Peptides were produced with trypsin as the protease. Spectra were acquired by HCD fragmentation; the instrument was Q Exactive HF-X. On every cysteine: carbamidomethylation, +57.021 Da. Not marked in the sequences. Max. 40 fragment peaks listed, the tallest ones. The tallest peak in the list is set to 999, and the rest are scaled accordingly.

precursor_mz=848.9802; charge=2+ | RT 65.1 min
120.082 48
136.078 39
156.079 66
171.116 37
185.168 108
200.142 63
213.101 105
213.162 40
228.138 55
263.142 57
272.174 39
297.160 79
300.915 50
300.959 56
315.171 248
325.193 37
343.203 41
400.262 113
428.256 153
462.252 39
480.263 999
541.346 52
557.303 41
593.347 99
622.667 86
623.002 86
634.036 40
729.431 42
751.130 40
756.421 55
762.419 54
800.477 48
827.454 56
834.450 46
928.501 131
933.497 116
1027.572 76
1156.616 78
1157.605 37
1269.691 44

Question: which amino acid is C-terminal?
H, histidine.

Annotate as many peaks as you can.
y(1) 156.08, y(2) 213.10, y(5) 480.26, y(6) 593.35, y(7) 756.42, y(8) 827.45, y(9) 928.50, y(10) 1027.57, y(11) 1156.62, y(12) 1269.69, b(3) 315.17, b(4) 428.26, b(5) 541.35, b(3)-H2O 297.16, a(4) 400.26, internal-GI 171.12, internal-NL-CO 200.14, internal-NL 228.14, internal-PGIG 325.19, imm(Y) 136.08

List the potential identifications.
LSNLLEVTAYIPGIGH
Conf.: 99%

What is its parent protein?
Small ribosomal subunit protein uS12 (rpsL, A0A2R7ZU62, Carnobacterium divergens), residues 70 to 85; the same sequence is also encoded elsewhere (other genes: 1).

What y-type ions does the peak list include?
y1, y2, y5, y6, y7, y8, y9, y10, y11 and y12.